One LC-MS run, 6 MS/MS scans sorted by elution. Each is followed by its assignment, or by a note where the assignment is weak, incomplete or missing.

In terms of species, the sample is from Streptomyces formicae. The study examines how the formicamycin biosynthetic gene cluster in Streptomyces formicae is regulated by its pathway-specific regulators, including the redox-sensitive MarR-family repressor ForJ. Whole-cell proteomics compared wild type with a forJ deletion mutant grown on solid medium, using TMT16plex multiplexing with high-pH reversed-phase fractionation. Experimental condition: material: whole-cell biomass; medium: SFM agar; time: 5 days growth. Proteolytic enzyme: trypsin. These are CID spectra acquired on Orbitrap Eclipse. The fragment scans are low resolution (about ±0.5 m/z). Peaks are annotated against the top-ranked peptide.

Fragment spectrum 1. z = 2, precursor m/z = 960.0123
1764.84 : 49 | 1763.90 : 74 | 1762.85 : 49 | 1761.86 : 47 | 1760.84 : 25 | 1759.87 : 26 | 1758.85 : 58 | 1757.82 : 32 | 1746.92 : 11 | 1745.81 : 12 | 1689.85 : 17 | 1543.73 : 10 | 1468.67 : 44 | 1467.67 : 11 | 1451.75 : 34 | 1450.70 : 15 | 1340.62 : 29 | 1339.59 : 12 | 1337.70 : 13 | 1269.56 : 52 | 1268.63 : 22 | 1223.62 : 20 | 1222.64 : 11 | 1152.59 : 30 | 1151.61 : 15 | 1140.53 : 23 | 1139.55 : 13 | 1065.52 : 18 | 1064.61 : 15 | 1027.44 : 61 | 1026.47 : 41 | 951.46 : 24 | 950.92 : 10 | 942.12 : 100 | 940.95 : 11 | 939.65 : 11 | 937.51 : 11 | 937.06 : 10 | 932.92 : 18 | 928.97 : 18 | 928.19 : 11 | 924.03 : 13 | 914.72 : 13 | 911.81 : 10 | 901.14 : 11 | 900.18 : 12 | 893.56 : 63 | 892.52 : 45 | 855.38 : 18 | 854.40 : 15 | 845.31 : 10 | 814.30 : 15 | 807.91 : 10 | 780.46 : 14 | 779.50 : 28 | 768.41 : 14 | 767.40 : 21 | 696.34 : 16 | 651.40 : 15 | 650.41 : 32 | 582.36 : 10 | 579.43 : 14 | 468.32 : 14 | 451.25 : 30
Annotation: none made
Candidate: not identified

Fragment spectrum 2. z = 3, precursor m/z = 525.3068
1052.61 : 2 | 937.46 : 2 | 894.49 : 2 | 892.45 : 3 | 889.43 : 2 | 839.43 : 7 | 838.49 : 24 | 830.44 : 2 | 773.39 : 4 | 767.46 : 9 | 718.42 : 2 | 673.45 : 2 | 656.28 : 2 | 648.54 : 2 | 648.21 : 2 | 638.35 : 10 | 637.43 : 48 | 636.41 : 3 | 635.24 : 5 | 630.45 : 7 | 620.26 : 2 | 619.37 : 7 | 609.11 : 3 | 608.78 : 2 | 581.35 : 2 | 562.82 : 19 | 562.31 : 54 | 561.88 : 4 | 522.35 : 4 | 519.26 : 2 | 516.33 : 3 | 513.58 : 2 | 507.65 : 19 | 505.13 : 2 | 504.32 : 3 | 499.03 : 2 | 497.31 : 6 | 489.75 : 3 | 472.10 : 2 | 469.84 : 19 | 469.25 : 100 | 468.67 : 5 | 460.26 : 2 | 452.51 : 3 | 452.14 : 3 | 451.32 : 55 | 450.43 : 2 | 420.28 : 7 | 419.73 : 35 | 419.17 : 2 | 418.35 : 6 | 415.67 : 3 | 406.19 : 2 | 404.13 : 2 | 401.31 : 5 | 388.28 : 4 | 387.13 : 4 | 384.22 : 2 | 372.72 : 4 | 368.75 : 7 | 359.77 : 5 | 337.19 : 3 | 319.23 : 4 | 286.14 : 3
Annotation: none made
Candidate: unassigned

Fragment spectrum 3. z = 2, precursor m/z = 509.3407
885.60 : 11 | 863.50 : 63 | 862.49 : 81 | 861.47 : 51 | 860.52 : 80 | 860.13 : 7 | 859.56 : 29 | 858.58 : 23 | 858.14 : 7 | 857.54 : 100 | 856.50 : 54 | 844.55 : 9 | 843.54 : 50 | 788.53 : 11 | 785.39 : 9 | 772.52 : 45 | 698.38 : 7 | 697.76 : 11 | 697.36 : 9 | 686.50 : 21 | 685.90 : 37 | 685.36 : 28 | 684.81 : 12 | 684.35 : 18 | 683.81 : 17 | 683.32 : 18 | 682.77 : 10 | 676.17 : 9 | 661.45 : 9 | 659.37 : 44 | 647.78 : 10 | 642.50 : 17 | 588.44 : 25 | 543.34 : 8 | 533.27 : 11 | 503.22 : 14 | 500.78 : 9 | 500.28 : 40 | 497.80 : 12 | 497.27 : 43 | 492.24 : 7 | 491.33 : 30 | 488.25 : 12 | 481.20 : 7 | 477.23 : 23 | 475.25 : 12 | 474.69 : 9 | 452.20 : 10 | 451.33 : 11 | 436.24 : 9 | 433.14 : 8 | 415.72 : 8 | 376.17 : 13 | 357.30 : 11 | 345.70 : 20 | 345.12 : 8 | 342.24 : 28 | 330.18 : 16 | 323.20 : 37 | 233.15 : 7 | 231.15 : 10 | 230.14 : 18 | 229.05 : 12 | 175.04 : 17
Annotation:
175.04 → y1+ +R
543.34 → y5+
642.50 → y6+ +V
376.17 → b1+ +(+304.21)-A
475.25 → b2+ +V
588.44 → b3+ +I
659.37 → b4+ +A
772.52 → b5+ +L
843.54 → b6+ +A
342.24 → y3-NH3+
500.28 → precursor-H2O++
844.55 → b6+ 13C
Candidate: (+304.21)-AVIALAR, medium

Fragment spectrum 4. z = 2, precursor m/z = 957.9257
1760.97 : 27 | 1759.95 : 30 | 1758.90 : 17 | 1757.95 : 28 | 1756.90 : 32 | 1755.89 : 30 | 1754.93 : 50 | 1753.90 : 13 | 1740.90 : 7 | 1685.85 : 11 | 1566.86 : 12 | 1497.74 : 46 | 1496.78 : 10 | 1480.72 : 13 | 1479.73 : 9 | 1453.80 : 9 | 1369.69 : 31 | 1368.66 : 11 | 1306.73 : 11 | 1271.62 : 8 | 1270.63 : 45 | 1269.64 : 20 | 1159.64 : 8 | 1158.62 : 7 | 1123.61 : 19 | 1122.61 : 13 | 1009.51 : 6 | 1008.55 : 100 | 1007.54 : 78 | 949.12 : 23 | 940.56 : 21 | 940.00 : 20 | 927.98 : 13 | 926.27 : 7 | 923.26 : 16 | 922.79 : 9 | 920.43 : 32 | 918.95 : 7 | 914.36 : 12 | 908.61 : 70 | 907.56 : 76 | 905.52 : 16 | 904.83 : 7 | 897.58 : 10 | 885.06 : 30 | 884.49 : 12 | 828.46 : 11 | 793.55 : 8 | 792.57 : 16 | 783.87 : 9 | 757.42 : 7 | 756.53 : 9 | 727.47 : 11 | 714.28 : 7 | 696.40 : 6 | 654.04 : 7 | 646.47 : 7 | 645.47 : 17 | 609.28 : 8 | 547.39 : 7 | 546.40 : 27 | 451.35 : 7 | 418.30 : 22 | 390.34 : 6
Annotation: none made
Candidate: none found

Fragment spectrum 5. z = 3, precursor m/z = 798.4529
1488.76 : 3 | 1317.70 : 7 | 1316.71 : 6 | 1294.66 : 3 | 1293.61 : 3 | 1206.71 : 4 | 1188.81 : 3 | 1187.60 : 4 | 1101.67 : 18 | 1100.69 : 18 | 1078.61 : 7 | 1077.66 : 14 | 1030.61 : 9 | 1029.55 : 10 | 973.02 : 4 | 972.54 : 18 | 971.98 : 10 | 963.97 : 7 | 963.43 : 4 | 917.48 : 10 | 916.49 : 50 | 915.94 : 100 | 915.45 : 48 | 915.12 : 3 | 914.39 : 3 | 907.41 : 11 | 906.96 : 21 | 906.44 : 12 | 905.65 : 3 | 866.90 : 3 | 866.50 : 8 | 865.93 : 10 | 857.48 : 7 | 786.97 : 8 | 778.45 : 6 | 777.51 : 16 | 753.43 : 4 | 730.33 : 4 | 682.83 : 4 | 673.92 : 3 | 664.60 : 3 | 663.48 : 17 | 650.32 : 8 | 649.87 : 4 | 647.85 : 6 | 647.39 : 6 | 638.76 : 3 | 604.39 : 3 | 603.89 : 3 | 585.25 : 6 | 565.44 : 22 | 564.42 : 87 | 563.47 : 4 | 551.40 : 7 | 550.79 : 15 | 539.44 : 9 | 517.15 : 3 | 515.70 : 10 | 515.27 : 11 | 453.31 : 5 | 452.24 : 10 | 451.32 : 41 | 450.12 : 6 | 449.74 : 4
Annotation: none made
Candidate: none found

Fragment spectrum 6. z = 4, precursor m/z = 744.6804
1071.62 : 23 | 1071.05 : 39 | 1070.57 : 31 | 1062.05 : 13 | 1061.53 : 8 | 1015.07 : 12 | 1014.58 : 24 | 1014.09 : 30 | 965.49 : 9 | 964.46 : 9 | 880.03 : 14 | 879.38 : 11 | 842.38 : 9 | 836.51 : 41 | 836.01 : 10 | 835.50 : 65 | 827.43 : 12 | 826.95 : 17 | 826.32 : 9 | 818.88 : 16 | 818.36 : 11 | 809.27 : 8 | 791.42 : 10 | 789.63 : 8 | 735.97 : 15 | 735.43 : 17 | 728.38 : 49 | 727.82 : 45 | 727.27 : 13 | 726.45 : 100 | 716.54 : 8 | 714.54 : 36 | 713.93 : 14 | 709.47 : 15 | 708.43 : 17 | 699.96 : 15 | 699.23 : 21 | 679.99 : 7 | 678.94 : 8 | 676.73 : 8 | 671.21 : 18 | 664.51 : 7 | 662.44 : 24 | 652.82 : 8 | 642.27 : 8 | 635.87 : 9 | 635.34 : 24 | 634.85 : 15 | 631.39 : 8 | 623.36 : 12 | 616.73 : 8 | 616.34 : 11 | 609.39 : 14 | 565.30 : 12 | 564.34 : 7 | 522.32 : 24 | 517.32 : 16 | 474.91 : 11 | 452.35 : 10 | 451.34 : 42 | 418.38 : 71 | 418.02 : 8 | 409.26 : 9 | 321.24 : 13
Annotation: none made
Candidate: unidentified